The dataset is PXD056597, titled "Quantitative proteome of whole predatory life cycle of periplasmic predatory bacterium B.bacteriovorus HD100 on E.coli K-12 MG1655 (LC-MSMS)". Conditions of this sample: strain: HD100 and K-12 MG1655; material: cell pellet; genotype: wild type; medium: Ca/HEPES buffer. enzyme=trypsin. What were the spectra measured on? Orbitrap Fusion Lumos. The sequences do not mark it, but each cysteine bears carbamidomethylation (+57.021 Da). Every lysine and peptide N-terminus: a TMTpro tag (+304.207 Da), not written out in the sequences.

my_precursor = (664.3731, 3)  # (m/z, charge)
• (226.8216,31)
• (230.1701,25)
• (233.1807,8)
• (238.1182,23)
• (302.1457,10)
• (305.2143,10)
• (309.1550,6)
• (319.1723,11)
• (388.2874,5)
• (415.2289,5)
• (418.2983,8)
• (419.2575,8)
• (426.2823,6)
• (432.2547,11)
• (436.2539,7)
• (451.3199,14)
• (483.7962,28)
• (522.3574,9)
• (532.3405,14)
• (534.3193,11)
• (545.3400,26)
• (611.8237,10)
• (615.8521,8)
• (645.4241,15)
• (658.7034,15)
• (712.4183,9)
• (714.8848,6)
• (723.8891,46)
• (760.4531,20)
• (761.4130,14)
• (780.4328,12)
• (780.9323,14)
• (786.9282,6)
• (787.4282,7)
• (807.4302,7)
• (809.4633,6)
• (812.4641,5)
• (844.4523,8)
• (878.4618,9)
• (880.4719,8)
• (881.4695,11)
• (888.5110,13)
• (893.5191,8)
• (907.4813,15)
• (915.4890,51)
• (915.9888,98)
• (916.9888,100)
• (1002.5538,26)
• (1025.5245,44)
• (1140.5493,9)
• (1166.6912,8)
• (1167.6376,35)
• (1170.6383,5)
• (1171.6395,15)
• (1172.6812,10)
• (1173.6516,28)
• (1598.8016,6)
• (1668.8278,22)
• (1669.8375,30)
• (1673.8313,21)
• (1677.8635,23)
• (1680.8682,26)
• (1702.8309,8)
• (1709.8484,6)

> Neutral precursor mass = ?
It is 1990.097 Da, since (m/z − 1.00728) × 3 gives that value.

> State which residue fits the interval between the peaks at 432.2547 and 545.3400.
The distance between the peaks is 113.0853, which fits the residue mass of leucine or isoleucine (L/I), 113.0841.

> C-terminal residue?
R, arginine.

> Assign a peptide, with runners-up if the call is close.
NKDTYSEILGSR
Chance of being right: 99%
Not ruled out: none close

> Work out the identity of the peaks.
y3-NH3	302.15
tag ion	305.21
y3	319.17
y4-NH3	415.23
b1	419.26
b2++	426.28
y4	432.25
b3++	483.80
b4++	534.32
y5	545.34
b5++	615.85
prec-NH3+++	658.70
b7-H2O++	714.88
b7++	723.89
y7	761.41
b8++	780.43
b8++ isotope	780.93
y11++	786.93
y11++ isotope	787.43
y9	1025.52
y10	1140.55

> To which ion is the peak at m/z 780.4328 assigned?
For m/z 780.4328, the assignment is b8++: the first 8 residues (NKDTYSEI), charge 2+.

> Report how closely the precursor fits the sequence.
The m/z calculates to 664.3733, so the error is -0.3 ppm.

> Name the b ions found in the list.
b1, b2, b3, b4, b5, b7 and b8.